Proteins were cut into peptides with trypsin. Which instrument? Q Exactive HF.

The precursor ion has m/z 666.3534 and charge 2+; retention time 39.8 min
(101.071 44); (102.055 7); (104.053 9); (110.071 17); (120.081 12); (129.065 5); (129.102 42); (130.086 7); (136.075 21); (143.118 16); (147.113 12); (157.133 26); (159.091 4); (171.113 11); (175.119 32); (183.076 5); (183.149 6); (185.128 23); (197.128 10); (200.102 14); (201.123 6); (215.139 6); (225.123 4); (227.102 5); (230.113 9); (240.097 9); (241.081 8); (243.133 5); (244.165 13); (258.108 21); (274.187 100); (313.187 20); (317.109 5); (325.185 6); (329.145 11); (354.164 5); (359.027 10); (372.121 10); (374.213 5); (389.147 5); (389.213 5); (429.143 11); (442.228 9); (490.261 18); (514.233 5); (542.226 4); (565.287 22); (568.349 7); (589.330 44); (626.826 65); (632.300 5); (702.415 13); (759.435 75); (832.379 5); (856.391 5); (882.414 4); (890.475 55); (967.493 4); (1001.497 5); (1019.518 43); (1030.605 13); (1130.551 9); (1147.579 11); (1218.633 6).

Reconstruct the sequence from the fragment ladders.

Neutral mass 1330.692 Da (precursor m/z 666.3534, 2+).

The y ladder begins at 19.018 (water plus a proton) and is read from the C-terminus:
y1 175.119: +156.101 = R
y2 274.187: +99.068 = V
y3 389.213: +115.026 = D
y4 490.261: +101.048 = T
y5 589.330: +99.069 = V
y6 702.415: +113.085 = L/I
y7 759.435: +57.020 = G
y8 890.475: +131.040 = M
y9 1019.518: +129.043 = E
y10 1147.579: +128.061 = Q
Subtracting the last y ion from MH+: 184.12 = a gap, perhaps A + L/I

b-ion ladder, read starting at the N-terminus, from a single proton (1.007):
b2 185.128: +184.121 = a gap, perhaps A + L/I
b3 313.187: +128.059 = Q
b4 442.228: +129.041 = E

What the steps support is {184.121}QEMGLVTDVR; they leave the rest open. Each L may be isoleucine.

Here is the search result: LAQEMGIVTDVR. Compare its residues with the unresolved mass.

Gap 184.121 -> LA (184.121)
The whole peptide comes to 1330.691 Da, against 1330.692 measured.

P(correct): 99%
Ion assignments: 101.071 = immonium Q | 102.055 = immonium E | 104.053 = immonium M | 143.118 = internal GI-CO | 157.133 = a2 | 171.113 = internal GI | 175.119 = y1 | 185.128 = b2 | 200.102 = internal AQ | 201.123 = internal VT | 230.113 = internal QE-CO | 240.097 = internal QE-H2O | 258.108 = internal QE | 274.187 = y2 | 313.187 = b3 | 329.145 = internal AQE | 389.147 = internal QEM | 389.213 = y3 | 442.228 = b4 | 490.261 = y4 | 565.287 = y10-H2O^2 | 589.330 = y5 | 702.415 = y6 | 759.435 = y7 | 890.475 = y8 | 1019.518 = y9 | 1130.551 = y10-NH3 | 1147.579 = y10